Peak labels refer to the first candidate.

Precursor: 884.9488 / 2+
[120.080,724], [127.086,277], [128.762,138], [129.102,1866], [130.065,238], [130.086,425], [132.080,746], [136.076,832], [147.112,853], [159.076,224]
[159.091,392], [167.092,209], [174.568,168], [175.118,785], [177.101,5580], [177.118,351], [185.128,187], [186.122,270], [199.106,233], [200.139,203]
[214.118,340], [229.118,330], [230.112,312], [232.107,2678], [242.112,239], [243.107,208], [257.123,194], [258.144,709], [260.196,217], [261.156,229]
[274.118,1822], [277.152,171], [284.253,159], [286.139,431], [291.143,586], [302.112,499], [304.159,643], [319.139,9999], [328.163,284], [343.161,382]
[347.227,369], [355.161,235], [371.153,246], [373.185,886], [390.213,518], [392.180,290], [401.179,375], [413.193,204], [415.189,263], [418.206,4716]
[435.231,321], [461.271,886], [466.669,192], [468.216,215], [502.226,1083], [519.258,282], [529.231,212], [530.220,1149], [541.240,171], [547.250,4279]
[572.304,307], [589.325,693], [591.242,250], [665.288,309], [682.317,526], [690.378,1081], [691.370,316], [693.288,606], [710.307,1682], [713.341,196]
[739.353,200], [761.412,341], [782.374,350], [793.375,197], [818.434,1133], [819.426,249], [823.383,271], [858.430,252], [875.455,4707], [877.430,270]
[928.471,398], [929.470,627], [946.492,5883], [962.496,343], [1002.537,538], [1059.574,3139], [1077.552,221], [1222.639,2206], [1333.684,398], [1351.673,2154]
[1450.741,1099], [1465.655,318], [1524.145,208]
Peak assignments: 147.112 -> y1 +K, 260.196 -> y2 +I, 347.227 -> y3 +S, 461.271 -> y4 +N, 589.325 -> y5 +Q, 690.378 -> y6 +T, 761.412 -> y7 +A, 818.434 -> y8 +G, 875.455 -> y9 +G, 946.492 -> y10 +A, 1059.574 -> y11 +I, 1222.639 -> y12 +Y, 1351.673 -> y13 +E, 1450.741 -> y14 +V, 319.139 -> b2 +[Carbamidomethyl]-FN, 418.206 -> b3 +V, 547.250 -> b4 +E, 710.307 -> b5 +Y, 129.102 -> y1-H2O, 130.086 -> y1-NH3, 572.304 -> y5-NH3, 858.430 -> y9-NH3, 929.470 -> y10-NH3, 302.112 -> b2-NH3, 401.179 -> b3-NH3, 530.220 -> b4-NH3, 693.288 -> b5-NH3, 177.101 -> a1, 291.143 -> a2, 390.213 -> a3, 519.258 -> a4, 682.317 -> a5, 185.128 -> internal IA, 186.122 -> internal NV-CO, 214.118 -> internal NV, 229.118 -> internal VE, 230.112 -> internal TQ, 243.107 -> internal QN, 257.123 -> internal AGGA, 277.152 -> internal YI, 343.161 -> internal NVE, 392.180 -> internal VEY, 415.189 -> internal ATQN, 120.080 -> imm(F), 136.076 -> imm(Y)
Interpretation: [Carbamidomethyl]-FNVEYIAGGATQNSIK, probability 70%; else none of these, probability 30%
Precursor neutral mass: 1767.883 Da

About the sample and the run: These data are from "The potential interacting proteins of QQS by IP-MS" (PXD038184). Taxonomy: Arabidopsis thaliana. Sample details: material: anthers; time: flower stage 12-15; extract: immunoprecipitate. Protease for the digest: trypsin. Run on LTQ, fragmented with HCD.